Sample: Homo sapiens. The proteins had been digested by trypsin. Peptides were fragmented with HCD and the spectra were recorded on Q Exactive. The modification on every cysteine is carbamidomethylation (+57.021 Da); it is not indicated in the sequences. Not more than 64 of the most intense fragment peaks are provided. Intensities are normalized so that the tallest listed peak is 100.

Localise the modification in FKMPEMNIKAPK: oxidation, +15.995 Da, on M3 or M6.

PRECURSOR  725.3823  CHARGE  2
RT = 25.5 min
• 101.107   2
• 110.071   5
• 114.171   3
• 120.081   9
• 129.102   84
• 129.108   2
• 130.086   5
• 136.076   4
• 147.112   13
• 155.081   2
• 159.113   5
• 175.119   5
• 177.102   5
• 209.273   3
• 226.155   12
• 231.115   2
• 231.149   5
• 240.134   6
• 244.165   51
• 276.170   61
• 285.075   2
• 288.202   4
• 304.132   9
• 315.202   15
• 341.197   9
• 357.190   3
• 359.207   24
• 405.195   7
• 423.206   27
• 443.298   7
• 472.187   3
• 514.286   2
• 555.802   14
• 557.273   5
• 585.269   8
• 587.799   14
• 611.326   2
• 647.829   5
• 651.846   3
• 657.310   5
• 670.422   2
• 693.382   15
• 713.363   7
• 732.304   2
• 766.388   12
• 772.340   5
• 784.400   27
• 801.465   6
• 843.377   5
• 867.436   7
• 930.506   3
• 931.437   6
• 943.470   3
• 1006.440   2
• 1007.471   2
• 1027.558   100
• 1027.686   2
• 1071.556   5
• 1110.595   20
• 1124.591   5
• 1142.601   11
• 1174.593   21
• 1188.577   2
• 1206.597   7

Assigned site M3: FKM[Oxidation]PEMNIKAPK. Supporting ion data: b3 at 423.206, y7 at 801.465 and y9 at 1027.558. Fit: M3, not M6.

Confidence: confident, 99%
Marked peaks:
immonium K	101.107
immonium F	120.081
y1-H2O	129.102
y1-NH3	130.086
y1	147.112
y2-H2O	226.155
y2	244.165
b2	276.170
y3	315.202
b3-CH4SO	359.207
b3-H2O	405.195
b3	423.206
y4	443.298
internal PEMN	472.187
y9^2+	514.286
y10-CH4SO^2+	555.802
internal PEMNI	585.269
y10^2+	587.799
y11^2+	651.846
y6	670.422
prec-CH4SO^2+	693.382
internal PEMNIK	713.363
y7	801.465
y8	930.506
b8-CH4SO	943.470
b8	1007.471
y9	1027.558
y10-CH4SO	1110.595
b10-CH4SO	1142.601
y10	1174.593
b10	1206.597